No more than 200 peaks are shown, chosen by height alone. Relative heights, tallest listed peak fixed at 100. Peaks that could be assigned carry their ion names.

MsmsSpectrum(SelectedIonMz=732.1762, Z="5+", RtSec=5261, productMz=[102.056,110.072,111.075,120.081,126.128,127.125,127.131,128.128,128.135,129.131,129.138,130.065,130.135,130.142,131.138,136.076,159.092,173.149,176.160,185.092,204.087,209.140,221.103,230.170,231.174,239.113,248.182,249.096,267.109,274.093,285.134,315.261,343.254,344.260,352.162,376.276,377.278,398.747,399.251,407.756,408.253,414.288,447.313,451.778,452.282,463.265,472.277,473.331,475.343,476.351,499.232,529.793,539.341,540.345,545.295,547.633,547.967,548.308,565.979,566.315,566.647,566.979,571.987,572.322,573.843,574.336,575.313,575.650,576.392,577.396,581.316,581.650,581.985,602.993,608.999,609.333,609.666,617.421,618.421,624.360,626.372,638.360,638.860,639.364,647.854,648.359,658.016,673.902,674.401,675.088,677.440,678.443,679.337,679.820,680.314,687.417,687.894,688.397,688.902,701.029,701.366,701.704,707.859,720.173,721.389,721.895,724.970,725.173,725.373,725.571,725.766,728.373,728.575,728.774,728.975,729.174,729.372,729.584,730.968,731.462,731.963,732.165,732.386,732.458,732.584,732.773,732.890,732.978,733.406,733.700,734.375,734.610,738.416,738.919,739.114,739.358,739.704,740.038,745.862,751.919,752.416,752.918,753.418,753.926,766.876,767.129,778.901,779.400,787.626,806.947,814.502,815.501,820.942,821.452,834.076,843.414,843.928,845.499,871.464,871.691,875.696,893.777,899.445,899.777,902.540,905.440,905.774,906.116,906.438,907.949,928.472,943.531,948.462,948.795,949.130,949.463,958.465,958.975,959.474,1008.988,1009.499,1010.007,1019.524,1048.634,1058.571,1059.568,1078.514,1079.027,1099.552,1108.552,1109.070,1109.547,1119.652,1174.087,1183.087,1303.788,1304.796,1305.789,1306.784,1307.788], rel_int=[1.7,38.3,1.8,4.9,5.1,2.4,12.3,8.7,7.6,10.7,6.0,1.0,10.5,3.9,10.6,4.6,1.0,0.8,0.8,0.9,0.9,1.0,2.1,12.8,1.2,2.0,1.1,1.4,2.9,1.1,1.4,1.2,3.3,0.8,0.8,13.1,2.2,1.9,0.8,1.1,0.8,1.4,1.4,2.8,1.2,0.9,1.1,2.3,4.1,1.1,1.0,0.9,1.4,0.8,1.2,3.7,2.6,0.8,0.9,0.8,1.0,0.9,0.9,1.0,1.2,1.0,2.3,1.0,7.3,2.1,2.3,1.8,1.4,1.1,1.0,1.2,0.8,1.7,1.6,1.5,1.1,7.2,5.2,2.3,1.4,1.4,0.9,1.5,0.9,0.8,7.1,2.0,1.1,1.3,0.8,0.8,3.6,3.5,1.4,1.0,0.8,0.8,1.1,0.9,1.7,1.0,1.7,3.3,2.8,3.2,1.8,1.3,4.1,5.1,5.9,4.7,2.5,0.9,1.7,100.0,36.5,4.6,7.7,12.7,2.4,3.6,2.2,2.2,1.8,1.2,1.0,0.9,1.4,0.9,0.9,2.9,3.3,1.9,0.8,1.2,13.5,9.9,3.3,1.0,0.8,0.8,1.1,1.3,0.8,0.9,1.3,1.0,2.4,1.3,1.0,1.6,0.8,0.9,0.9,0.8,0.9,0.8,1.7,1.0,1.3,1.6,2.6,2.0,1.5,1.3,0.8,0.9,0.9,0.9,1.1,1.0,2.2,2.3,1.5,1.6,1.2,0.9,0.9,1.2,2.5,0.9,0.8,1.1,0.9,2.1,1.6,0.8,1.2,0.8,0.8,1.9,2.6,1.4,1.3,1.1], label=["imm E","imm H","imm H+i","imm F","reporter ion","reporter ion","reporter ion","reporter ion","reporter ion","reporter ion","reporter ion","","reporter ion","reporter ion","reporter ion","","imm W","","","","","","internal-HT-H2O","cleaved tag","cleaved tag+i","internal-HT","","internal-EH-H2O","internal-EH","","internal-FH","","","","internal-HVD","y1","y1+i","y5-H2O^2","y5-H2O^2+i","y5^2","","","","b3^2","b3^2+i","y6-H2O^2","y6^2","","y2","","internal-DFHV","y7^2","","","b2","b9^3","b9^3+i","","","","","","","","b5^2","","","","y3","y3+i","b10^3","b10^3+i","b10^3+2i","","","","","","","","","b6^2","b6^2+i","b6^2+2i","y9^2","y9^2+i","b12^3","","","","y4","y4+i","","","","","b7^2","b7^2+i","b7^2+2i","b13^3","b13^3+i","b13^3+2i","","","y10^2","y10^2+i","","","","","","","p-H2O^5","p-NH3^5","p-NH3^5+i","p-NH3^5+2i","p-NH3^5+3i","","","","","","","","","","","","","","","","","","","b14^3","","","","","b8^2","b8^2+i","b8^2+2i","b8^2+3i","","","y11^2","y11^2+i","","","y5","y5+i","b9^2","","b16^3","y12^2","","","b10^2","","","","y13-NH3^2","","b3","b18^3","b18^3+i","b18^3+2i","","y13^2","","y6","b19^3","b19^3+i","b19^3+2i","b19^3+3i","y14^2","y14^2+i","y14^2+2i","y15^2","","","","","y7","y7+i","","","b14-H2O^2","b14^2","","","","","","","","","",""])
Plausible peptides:
* (tmt)-WEK(tmt)PFEVEHTTEEDFHVDEHTTVK(tmt) (confidence 0.99)
Mods: a TMT 6/10/11-plex tag on the N-terminus, a TMT 6/10/11-plex tag on K3 and a TMT 6/10/11-plex tag on K24 | Formula: C157[13C]12H249N36[15N]3O51 | Calculated mass: 3655.8403 Da | Precursor mass error: +1.2 ppm | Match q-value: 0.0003 | Neutral mass: 3655.845 Da

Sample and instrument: Organism(s): Canis lupus familiaris. CSF proteins (35 µg) reduced, alkylated, acetone-precipitated, trypsin-digested, TMT sixplex labelled with pooled internal standard; nanoLC on 50 cm PepMap C18, 120 min gradient, Q Exactive Plus positive mode DDA Top8 with HCD. Digest: trypsin. Tandem mass spectra were obtained on Q Exactive Plus.